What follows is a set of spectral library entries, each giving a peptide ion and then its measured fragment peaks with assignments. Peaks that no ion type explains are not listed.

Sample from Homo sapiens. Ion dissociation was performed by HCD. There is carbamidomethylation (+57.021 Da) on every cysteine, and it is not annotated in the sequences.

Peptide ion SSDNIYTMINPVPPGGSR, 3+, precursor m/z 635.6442
#1 136.076|51 = immonium Y
#2 169.134|59 = int(PV-CO)
#3 175.071|16 = b2
#4 175.119|15 = y1
#5 197.129|14 = int(PV)
#6 228.135|49 = int(NI)
#7 233.095|15 = int(TM)
#8 237.127|36 = y5++
#9 249.160|34 = int(IY-CO)
#10 277.156|32 = int(IY)
#11 285.654|169 = y6++
#12 311.174|14 = int(NPV)
#13 376.196|12 = y4
#14 404.142|56 = b4
#15 460.225|15 = int(TMIN)
#16 473.248|88 = y5
#17 489.234|17 = a5
#18 500.199|40 = b5-NH3
#19 517.226|85 = b5
#20 552.286|66 = y6-H2O
#21 553.279|81 = y6-NH3
#22 570.301|1000 = y6
#23 669.370|12 = y7
#24 680.289|12 = b6
#25 766.426|200 = y8
#26 781.340|15 = b7
#27 880.457|53 = y9
#28 894.370|20 = b8-H2O
#29 912.378|62 = b8
#30 1008.438|33 = b9-NH3
#31 1025.460|49 = b9
#32 1122.486|33 = b10-NH3
#33 1124.600|12 = y11
#34 1139.507|54 = b10
Conf.: 99%